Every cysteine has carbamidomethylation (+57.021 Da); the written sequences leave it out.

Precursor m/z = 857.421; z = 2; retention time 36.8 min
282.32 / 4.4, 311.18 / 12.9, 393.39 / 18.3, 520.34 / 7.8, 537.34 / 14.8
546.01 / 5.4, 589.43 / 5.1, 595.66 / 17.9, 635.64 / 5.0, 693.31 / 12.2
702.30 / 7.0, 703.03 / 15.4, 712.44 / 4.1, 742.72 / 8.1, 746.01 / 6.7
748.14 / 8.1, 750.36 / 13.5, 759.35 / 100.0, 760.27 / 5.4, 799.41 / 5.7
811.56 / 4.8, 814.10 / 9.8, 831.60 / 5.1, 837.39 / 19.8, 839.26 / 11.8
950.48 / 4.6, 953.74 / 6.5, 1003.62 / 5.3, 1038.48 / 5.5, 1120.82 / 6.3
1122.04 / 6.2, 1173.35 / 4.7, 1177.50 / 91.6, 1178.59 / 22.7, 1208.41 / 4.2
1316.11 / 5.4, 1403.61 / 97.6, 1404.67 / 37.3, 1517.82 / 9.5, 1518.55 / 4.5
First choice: PVNPEPQDLEAMFAR
ID confidence: 90%
Modified residues: none
Calculated monoisotopic mass: 1712.8192 Da
Explained intensity: 73%
Bond coverage: 5 of 14
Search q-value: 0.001
Protein match: Flagellar radial spoke component, putative (Tb11.02.2060, Q385W9)
Order not fixed by the main ion series: P1-V2, P4-E5, P6-D8, L9-M12, F13-R15
Explained peaks:
282.32 / 4.4 (n/a), 311.18 / 12.9 (b3), 393.39 / 18.3 (y3), 520.34 / 7.8 (b5-17), 537.34 / 14.8 (b5)
546.01 / 5.4 (n/a), 589.43 / 5.1 (y10(2+)), 595.66 / 17.9 (n/a), 635.64 / 5.0 (n/a), 693.31 / 12.2 (y12-18(2+))
702.30 / 7.0 (y12(2+)), 703.03 / 15.4 (n/a), 712.44 / 4.1 (n/a), 742.72 / 8.1 (n/a), 746.01 / 6.7 (n/a)
748.14 / 8.1 (n/a), 750.36 / 13.5 (y13-18(2+)), 759.35 / 100.0 (y13(2+)), 760.27 / 5.4 (n/a), 799.41 / 5.7 (n/a)
811.56 / 4.8 (n/a), 814.10 / 9.8 (n/a), 831.60 / 5.1 (n/a), 837.39 / 19.8 (y7), 839.26 / 11.8 (n/a)
950.48 / 4.6 (n/a), 953.74 / 6.5 (n/a), 1003.62 / 5.3 (n/a), 1038.48 / 5.5 (n/a), 1120.82 / 6.3 (n/a)
1122.04 / 6.2 (n/a), 1173.35 / 4.7 (n/a), 1177.50 / 91.6 (y10), 1178.59 / 22.7 (y10 isotope), 1208.41 / 4.2 (n/a)
1316.11 / 5.4 (n/a), 1403.61 / 97.6 (y12), 1404.67 / 37.3 (y12 isotope), 1517.82 / 9.5 (y13), 1518.55 / 4.5 (n/a)

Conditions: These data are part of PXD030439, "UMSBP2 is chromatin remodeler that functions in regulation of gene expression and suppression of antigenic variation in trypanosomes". This sample is of Trypanosoma brucei origin. Experimental condition: material: cell lysate; treatment: affinity pull-down with TbUMSBP2 bait; extract: high-salt eluate, SDS-PAGE gel band, tryptic digest. Digestion was done with trypsin. Mass spectrometer: LTQ Orbitrap. Fragmentation method: CID. Low-resolution MS/MS; allow 0.5 m/z on fragment masses.